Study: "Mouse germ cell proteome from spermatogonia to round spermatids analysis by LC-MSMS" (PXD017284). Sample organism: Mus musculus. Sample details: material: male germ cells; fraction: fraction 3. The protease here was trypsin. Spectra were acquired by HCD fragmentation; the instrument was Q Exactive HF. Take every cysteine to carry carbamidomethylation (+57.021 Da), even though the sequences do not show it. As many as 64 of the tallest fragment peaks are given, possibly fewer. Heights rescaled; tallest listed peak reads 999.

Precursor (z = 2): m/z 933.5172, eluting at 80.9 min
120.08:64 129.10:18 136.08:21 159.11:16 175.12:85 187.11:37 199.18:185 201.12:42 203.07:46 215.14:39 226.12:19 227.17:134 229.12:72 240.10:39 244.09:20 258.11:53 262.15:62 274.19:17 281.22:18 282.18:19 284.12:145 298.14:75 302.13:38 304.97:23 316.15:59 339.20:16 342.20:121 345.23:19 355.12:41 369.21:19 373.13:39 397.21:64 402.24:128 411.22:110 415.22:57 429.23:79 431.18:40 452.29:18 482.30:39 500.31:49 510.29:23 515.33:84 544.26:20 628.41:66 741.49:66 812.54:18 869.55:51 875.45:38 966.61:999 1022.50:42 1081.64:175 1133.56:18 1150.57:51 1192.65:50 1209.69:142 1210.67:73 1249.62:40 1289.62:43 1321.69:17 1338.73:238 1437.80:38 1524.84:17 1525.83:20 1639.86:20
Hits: {"LLDSVEQDPGALLLGAVR": 0.99}
Mods: none; Chemical formula: C82H140N22O27; Calculated mass: 1865.0258 Da; Error: -3.2 ppm; Bonds covered: 16 of 17; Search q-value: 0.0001; Protein: Vacuolar fusion protein MON1 homolog B (Mon1b, Q8BMQ8); Residues: 238-255; Protein's organism: Mus musculus; Measured neutral mass: 1865.020 Da
Matched peaks: 159.11 internal SV-CO | 175.12 y1 | 187.11 internal SV | 199.18 a2 | 201.12 internal LD-CO | 203.07 internal DS | 226.12 internal PGA | 227.17 b2 | 229.12 internal LD | 240.10 internal EQ-H2O | 244.09 internal QD | 258.11 internal EQ | 274.19 y2 | 284.12 internal DSV-H2O | 298.14 internal LDS-H2O | 302.13 internal DSV | 316.15 internal LDS | 339.20 internal PGAL | 342.20 b3 | 345.23 y3 | 355.12 internal EQD-H2O | 373.13 internal EQD | 402.24 y4 | 411.22 b4-H2O | 415.22 internal LDSV | 429.23 b4 | 431.18 internal DSVE | 452.29 internal PGALL | 510.29 b5-H2O | 515.33 y5 | 628.41 y6 | 741.49 y7 | 812.54 y8 | 869.55 y9 | 966.61 y10 | 1081.64 y11 | 1192.65 y12-NH3 | 1209.69 y12 | 1321.69 y13-NH3 | 1338.73 y13 | 1437.80 y14 | 1524.84 y15 | 1639.86 y16